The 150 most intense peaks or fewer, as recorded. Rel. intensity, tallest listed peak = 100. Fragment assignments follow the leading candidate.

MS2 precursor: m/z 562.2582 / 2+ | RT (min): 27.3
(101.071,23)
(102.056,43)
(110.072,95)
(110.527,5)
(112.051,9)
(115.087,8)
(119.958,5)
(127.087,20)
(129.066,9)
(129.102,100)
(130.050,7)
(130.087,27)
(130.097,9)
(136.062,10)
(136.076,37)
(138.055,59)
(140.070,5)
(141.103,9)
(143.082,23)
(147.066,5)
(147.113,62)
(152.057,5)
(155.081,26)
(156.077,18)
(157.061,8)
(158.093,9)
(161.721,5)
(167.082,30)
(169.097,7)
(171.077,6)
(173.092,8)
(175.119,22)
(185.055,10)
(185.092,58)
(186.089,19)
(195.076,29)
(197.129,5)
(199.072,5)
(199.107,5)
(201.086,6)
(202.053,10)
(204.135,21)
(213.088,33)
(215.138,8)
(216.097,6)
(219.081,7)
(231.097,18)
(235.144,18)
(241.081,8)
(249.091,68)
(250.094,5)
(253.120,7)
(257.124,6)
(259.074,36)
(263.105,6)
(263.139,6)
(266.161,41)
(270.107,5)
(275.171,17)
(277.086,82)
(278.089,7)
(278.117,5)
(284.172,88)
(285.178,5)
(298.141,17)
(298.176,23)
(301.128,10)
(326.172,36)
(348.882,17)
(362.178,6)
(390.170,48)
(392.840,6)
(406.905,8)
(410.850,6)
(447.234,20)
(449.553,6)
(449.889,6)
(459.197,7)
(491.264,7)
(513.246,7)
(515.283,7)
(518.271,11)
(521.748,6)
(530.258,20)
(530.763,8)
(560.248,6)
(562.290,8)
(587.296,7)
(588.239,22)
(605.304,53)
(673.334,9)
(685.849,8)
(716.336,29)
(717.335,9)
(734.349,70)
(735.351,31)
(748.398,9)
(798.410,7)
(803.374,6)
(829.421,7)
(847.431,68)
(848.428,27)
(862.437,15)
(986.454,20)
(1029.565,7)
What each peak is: {"129.102": "y1-H2O", "110.072": "imm H", "284.172": "y2", "277.086": "b2", "734.349": "y6", "249.091": "a2", "847.431": "y7", "147.113": "y1", "605.304": "y5", "390.170": "b3", "102.056": "imm E", "266.161": "y2-H2O", "136.076": "imm Y", "259.074": "b2-H2O", "326.172": "b3-CH4SO", "213.088": "b2-CH4SO", "735.351": "y6 iso1", "716.336": "y6-H2O", "848.428": "y7 iso1", "130.087": "y1-NH3", "588.239": "b5-H2O", "447.234": "y3", "530.258": "parent-CH4SO++", "518.271": "y4", "301.128": "int. YH", "717.335": "y6-H2O iso1", "530.763": "parent-CH4SO++ iso1", "587.296": "y5-H2O", "278.089": "b2 iso1", "829.421": "y7-H2O", "459.197": "int. SAYH", "362.178": "a3", "250.094": "a2 iso1", "285.178": "y2 iso1"}
Peptide candidates:
* M(ox)EIESAYHK (confidence 0.99)
PTMs: oxidation on M1 | Theoretical neutral mass: 1122.5016 Da | Precursor mass error: +0.3 ppm | Protein: 26S proteasome regulatory subunit 8 (Rpt6, O18413) | Precursor neutral mass: 1122.502 Da | Residues the ladder does not order: M1-E2

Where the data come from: Organism(s): Drosophila melanogaster. The protease here was trypsin. Peptides were fragmented with HCD and the spectra were recorded on Q Exactive.